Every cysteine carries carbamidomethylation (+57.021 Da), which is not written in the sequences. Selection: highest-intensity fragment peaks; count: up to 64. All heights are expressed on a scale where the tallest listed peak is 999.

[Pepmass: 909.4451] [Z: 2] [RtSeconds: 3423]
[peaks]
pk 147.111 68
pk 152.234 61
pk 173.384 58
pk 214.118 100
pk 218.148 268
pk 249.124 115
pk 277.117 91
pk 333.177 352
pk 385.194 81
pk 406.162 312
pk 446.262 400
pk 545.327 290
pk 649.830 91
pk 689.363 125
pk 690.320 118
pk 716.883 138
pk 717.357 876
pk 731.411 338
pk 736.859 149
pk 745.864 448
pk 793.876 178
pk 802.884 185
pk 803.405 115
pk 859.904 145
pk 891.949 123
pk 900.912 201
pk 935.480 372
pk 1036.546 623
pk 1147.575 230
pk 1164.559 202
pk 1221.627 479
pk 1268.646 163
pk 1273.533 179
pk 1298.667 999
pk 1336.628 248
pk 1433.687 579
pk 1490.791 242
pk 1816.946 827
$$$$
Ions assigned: 147.111 y1; 218.148 y2; 333.177 y3; 446.262 y4; 545.327 y5; 731.411 y6; 935.480 y8; 1036.546 y9; 1221.627 y11; 1336.628 y12; 1433.687 y13; 717.357 y13++; 745.864 y14++; 802.884 y15++; 859.904 y16++; 214.118 b2; 1147.575 y10-NH3; 736.859 y14-H2O++; 793.876 y15-H2O++
Interpretation: VNNGPN(+0.98)GQTGFWVIDAK, probability 98%
Modifications: deamidation on N6; Chemical formula: C81H120N22O26; Matched intensity: 60%; Bond coverage: 14 of 16; Protein: Sterol carrier protein 2 (ScpX, Q9VJ43); Location: 454-470; Order not shown by the fragments: G7-Q8, G10-F11

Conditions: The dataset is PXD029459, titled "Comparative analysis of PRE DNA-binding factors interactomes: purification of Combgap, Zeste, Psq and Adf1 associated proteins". Sample: Drosophila melanogaster. The sample: strain: S2 cells; material: nuclear extract; extract: immunoprecipitation eluate. Proteins were subjected to digestion with trypsin. The spectra were recorded on Orbitrap Fusion Lumos.